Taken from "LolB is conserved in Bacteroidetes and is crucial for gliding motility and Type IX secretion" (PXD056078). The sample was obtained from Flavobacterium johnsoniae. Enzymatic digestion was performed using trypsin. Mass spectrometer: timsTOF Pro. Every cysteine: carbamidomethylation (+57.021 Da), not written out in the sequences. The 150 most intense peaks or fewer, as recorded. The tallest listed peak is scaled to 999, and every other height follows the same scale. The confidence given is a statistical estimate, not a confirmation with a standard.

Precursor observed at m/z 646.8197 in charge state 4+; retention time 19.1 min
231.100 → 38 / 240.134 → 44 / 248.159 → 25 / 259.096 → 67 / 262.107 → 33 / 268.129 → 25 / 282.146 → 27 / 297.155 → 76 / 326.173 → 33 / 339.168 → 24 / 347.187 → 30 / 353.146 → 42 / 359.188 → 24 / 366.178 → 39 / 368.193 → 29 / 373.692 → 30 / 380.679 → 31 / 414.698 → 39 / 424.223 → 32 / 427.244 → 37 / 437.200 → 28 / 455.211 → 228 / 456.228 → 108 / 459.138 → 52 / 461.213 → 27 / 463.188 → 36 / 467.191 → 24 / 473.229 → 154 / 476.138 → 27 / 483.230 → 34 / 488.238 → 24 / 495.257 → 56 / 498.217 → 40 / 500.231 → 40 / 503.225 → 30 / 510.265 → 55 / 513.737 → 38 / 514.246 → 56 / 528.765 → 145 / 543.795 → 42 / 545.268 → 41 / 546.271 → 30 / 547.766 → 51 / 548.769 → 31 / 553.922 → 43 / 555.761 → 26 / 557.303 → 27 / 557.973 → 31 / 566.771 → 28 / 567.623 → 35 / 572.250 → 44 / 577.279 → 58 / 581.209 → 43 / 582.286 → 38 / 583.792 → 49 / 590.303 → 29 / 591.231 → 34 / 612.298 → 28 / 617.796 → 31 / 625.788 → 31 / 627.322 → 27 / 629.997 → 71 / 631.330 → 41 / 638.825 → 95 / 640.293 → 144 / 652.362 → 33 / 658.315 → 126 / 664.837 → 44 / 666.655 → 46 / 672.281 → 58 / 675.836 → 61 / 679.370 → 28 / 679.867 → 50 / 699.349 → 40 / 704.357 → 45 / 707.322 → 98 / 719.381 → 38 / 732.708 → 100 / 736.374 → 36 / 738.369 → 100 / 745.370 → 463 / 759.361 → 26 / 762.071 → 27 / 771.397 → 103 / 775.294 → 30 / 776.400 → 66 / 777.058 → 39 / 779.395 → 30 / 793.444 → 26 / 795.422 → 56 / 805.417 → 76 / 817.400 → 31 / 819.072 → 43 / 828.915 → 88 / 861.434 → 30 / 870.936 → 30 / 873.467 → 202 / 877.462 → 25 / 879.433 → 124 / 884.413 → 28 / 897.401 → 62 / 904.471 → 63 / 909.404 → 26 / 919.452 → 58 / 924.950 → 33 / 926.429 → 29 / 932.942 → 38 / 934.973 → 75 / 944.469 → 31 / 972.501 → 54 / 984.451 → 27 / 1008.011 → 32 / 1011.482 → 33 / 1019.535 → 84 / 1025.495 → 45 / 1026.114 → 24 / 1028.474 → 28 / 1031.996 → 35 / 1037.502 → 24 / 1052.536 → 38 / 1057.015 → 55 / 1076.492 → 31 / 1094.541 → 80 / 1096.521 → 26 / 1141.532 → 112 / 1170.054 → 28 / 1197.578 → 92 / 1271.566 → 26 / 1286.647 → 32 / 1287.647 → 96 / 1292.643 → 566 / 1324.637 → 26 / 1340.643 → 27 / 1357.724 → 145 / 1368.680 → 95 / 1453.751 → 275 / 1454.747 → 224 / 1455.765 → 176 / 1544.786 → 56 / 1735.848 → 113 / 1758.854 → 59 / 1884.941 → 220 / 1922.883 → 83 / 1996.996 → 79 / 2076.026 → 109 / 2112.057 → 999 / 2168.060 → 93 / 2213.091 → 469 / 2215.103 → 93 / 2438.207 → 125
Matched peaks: 231.100 [a2] | 240.134 [int PAA] | 248.159 [y2] | 259.096 [b2] | 359.188 [y3-H2O] | 455.211 [b4-H2O] | 456.228 [b8-NH3++] | 473.229 [b4] | 488.238 [y4-H2O] | 498.217 [int PAAEE] | 513.737 [b9-NH3++] | 543.795 [y10++] | 577.279 [y5] | 582.286 [int PAAENV] | 738.369 [y21+++] | 745.370 [y7] | 771.397 [y15++] | 819.072 [y23+++] | 828.915 [y16++] | 870.936 [y17-NH3++] | 873.467 [y8] | 879.433 [y17++] | 934.973 [y18-NH3++] | 1008.011 [y19++] | 1025.495 [b9-H2O] | 1286.647 [y12] | 1292.643 [precursor++] | 1357.724 [y13] | 1996.996 [y19-H2O] | 2112.057 [y20] | 2213.091 [y21] | 2438.207 [y23-NH3]
Proposed peptide: EEITPEKTDSPAAENVKPAAEETK
Confidence: 99%
PTMs: none
Formula: C109H178N28O44
Precursor mass error: -2.1 ppm
Specificity: one end was not made by the enzyme
Order not fixed by the main ion series: E6-K7, S10-P11, A13-E14, N15-V16, P18-A19, A20-E22, T23-K24